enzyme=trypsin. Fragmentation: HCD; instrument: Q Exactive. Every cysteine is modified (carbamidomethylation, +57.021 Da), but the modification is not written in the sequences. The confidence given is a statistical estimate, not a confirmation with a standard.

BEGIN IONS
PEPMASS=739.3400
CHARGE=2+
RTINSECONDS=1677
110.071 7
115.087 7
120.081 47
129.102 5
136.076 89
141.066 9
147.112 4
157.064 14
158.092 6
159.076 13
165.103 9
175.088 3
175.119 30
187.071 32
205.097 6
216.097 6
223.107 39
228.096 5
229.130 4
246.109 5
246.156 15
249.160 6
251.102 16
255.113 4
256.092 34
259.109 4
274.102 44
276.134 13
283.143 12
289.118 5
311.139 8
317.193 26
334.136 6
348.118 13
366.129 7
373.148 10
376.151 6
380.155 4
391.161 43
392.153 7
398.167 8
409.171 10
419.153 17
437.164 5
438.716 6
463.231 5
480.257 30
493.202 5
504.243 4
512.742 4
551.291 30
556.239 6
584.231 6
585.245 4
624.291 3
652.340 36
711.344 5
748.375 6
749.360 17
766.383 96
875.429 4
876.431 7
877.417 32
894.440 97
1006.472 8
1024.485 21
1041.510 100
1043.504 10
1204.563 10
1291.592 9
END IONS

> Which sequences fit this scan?
ADSYFQNTAYAAR
Assignment confidence: 99%

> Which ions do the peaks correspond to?
imm F	120.081
imm Y	136.076
y1-NH3	158.092
a2	159.076
y1	175.119
b2	187.071
int(NT)	216.097
int(SY-CO)	223.107
y2-NH3	229.130
a3	246.109
y2	246.156
int(SY)	251.102
b3-H2O	256.092
b3	274.102
int(FQ)	276.134
int(YF-CO)	283.143
int(YF)	311.139
y3	317.193
int(DSY-H2O)	348.118
int(DSY)	366.129
int(SYF)	398.167
a4	409.171
b4-H2O	419.153
b4	437.164
y8-H2O^2	438.716
y4-NH3	463.231
y4	480.257
y9-NH3^2	512.742
y5	551.291
a5	556.239
b5	584.231
y6	652.340
y7-H2O	748.375
y7-NH3	749.360
y7	766.383
y8-H2O	876.431
y8-NH3	877.417
y8	894.440
y9-NH3	1024.485
y9	1041.510
y10	1204.563
y11	1291.592

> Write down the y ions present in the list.
y1, y2, y3, y4, y5, y6, y7, y8, y9, y10 and y11.